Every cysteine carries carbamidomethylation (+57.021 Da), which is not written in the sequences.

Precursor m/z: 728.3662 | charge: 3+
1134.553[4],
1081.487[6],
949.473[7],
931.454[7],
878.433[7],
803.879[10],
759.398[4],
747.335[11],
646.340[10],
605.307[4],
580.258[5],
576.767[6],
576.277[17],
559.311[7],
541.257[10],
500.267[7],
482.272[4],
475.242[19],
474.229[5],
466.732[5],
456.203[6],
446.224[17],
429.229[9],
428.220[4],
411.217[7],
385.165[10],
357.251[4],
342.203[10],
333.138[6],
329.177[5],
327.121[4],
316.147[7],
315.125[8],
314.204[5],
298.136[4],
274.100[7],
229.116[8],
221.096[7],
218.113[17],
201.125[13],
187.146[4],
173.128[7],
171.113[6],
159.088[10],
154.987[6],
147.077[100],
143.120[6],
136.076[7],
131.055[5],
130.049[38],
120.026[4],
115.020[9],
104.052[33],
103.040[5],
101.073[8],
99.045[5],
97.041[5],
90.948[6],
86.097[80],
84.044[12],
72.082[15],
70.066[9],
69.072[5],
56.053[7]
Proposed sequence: VAGTWYSLAMAASDISLLDAQ [99%]
Modified residues: none
Formula: C97H151N23O32S
Calculated monoisotopic mass: 2182.0616 Da
Precursor mass error: +6.9 ppm
Cleavages seen: 10 of 20
Termini: one end was not made by the enzyme
Residues whose order the peaks leave open: V1-A2, G3-T4, W5-L8, M10-I15
Fragment annotation: imm. V = 72.082, imm. Q-NH3 = 84.044, imm. L/I = 86.097, imm. M = 104.052, y1-NH3 = 130.049, imm. Y = 136.076, a2 = 143.120, y1 = 147.077, b2 = 171.113, internal-SL-CO = 173.128, internal-SL = 201.125, y2 = 218.113, y3-H2O = 315.125, b4 = 329.177, y3 = 333.138, internal-LLD = 342.203, y4-H2O = 428.220, y4 = 446.224, y5 = 559.311, y6 = 646.340, b7-H2O = 747.335, b8 = 878.433, b9-H2O = 931.454, b9 = 949.473

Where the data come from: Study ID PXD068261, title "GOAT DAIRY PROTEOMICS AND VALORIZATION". The sample derives from Capra hircus. Peptides were generated by digestion with trypsin.